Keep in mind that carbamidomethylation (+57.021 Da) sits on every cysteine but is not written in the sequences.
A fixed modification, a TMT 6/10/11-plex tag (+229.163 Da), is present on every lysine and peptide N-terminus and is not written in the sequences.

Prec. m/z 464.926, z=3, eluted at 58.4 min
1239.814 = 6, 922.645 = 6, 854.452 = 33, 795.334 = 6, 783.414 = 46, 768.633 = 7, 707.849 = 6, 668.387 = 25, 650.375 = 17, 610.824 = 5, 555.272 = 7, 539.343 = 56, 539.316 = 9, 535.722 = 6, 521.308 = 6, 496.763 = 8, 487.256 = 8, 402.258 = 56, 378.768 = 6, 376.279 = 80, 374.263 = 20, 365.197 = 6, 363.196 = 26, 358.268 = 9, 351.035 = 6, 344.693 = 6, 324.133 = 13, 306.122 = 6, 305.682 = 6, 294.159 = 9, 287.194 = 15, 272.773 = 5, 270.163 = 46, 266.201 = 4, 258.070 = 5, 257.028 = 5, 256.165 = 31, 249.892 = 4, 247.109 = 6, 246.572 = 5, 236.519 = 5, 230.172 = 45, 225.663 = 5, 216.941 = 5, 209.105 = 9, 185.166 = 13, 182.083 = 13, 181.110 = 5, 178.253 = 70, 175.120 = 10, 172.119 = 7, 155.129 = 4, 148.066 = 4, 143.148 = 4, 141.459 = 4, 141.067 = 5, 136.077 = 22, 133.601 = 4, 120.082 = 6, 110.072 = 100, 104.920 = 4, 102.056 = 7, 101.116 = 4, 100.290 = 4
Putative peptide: unknown

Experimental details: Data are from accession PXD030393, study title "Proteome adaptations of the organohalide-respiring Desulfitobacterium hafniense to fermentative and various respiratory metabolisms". Biological source: Desulfitobacterium hafniense DCB-2. Sample details: strain: DCB-2; material: cells; extract: OFF-Gel peptide fraction; fraction: 03. The protein sample was treated with trypsin for digestion. Spectra from Orbitrap Fusion Lumos, fragmentation method HCD.